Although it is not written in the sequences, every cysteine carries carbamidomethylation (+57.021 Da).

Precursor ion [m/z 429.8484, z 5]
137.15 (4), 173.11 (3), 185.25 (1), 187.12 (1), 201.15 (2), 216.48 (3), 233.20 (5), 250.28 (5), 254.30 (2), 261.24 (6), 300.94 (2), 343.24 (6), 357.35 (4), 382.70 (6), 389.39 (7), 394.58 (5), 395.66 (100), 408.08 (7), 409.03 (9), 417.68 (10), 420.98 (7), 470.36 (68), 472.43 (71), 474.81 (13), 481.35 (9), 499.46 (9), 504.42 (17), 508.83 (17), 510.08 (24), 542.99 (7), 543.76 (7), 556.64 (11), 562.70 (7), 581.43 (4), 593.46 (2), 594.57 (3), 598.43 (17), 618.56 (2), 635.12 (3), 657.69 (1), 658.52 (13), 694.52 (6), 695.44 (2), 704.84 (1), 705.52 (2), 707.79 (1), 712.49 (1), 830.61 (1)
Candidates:
  IK[Label:13C(6)15N(2)]PIGTLDDGR[Label:13C(6)15N(4)]LELVHNAR[Label:13C(6)15N(4)] (prob. 98%)
Chemical formula: C74[13C]18H157N19[15N]10O28
Calculated mass: 2144.2060 Da
Precursor error: -0.2 ppm
Bonds covered: 3 of 18
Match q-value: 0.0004
Peak annotations: 233.20 [b2-NH3], 250.28 [b2], 254.30 [y4++], 395.66 [y10+++ or b11+++], 472.43 [y12+++ or b9-H2O++], 481.35 [b9++ or y8++], 499.46 [b5-H2O], 510.08 [b10++ or y13+++], 618.56 [b6]

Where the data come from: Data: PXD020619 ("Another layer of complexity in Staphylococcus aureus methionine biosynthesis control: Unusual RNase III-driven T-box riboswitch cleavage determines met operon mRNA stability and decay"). Sample from Staphylococcus aureus subsp. aureus str. Newman. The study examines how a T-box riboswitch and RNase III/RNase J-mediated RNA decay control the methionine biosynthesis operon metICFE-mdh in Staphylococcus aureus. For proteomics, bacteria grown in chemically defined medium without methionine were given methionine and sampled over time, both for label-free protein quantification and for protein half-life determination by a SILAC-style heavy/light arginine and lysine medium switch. Digestion: trypsin. Fragment m/z values are accurate only to about 0.5.